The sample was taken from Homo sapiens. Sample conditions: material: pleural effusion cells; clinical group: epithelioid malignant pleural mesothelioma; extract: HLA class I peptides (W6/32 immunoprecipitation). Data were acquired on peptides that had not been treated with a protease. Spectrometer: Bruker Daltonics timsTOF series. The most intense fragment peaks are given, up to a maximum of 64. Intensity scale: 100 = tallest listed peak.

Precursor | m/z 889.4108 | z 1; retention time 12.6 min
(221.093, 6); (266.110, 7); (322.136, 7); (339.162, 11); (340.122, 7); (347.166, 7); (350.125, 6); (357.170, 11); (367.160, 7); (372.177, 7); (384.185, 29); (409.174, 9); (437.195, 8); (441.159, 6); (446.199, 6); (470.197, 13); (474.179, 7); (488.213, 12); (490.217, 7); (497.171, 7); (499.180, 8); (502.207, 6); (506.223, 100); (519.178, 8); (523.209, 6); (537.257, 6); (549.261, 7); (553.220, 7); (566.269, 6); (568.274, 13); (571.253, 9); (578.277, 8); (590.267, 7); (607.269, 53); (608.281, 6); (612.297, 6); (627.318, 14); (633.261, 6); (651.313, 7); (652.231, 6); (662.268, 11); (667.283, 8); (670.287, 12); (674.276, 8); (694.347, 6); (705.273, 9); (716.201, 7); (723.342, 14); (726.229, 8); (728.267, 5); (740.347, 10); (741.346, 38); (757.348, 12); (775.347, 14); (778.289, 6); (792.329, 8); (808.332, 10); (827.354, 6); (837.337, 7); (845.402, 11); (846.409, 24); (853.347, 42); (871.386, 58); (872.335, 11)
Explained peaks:
- y2, 221.093
- y3, 322.136
- int ATPS, 357.170
- b4-NH3, 367.160
- b4, 384.185
- y4, 409.174
- y5-H2O, 488.213
- y5, 506.223
- b6, 568.274
- y6, 607.269
- y6 13C, 608.281
- b7-H2O, 651.313
- b8, 740.347
- y8-H2O, 757.348
- y8, 775.347
- prec-H2O, 871.386
Sequences that fit:
#1 NPATPSTAM [0.99]
Modified residues: none; Chemical formula: C36H60N10O14S; Mass error: +2.7 ppm; Explained intensity: 43%; Bonds covered: 7 of 8; Source protein: Nuclear pore complex protein Nup214 (NUP214, P35658); Residues: 1131-1139; Taxon: Homo sapiens; Observed mass: 888.404 Da; Order not fixed by the main ion series: P2-A3